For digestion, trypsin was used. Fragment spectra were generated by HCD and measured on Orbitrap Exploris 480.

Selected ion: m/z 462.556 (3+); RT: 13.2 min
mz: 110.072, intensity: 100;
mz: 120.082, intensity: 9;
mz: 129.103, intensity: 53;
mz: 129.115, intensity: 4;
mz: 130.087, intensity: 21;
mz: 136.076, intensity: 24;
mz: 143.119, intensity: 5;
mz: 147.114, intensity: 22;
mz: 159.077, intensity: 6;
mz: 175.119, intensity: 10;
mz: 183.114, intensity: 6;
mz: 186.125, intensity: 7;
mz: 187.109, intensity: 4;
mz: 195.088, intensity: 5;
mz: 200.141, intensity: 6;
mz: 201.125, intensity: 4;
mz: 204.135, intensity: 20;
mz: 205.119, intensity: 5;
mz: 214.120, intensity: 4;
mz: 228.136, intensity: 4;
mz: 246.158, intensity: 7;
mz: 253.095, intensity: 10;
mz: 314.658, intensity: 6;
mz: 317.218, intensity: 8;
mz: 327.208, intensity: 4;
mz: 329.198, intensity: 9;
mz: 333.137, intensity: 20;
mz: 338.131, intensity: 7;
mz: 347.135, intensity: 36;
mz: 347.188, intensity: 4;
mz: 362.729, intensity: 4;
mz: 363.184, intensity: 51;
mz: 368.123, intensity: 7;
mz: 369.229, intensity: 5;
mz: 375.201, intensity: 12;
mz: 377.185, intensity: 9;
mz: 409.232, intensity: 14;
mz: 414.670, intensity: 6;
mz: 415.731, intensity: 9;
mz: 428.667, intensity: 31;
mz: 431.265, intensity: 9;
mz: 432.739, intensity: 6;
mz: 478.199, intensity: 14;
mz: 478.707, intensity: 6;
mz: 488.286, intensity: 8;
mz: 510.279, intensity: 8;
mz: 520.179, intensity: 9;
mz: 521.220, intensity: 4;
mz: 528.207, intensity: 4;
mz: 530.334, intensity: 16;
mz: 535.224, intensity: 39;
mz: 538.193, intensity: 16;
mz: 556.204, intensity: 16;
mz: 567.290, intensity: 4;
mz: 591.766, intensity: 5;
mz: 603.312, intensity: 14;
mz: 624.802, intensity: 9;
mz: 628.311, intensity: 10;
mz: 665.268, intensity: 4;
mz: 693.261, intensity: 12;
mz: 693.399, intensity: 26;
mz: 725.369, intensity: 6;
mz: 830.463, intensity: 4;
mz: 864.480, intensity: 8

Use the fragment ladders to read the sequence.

The precursor m/z of 462.556 at charge 3+ translates to a neutral mass of 1384.646 Da.

y ions: C-terminus first, starting mass water plus a proton (19.018):
y1 147.114: +128.096 = K
y2 204.135: +57.021 = G
y3 317.218: +113.083 = L/I
y4 431.265: +114.047 = N
y5 530.334: +99.069 = V
y6 693.399: +163.065 = Y
y7 830.463: +137.064 = H
The last y ion falls 555.19 short of MH+, which corresponds to an open gap

For the b series, read from the N-terminus and start from a proton (1.007):
b2 253.095: +252.088 = a gap that may be D + H (this step gives no order)
b3 368.123: +115.028 = D
b5 556.204: +188.081 = a gap that may be G + M, or S + T (this step gives no order)
b6 693.261: +137.057 = H

These singly charged ions give only part of the sequence: <gap 252.088>D<gap 188.081>HYVNLGK. Leu and Ile weigh the same, so both are written L.

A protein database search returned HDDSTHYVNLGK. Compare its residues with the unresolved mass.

HD accounts for the 252.088 gap (calc. 252.086).
ST accounts for the 188.081 gap (calc. 188.080).
Peptide mass: 1384.637 Da (calculated).

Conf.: 99%
Peaks accounted for:
110.072  Imm-H
129.103  y1-H2O
130.087  y1-NH3
136.076  Imm-Y
147.114  y1
186.125  y2-H2O
187.109  y2-NH3
200.141  internal-NL-CO
204.135  y2
214.120  internal-VN
228.136  internal-NL
253.095  b2
317.218  y3
338.131  b6-H2O^2
347.135  b6^2
368.123  b3
377.185  internal-YVN
415.731  y7^2
428.667  b7^2
431.265  y4
478.199  b8^2
528.207  a5
530.334  y5
535.224  b9^2
538.193  b5-H2O
556.204  b5
567.290  y10^2
591.766  b10^2
624.802  y11^2
665.268  a6
693.261  b6
693.399  y6
830.463  y7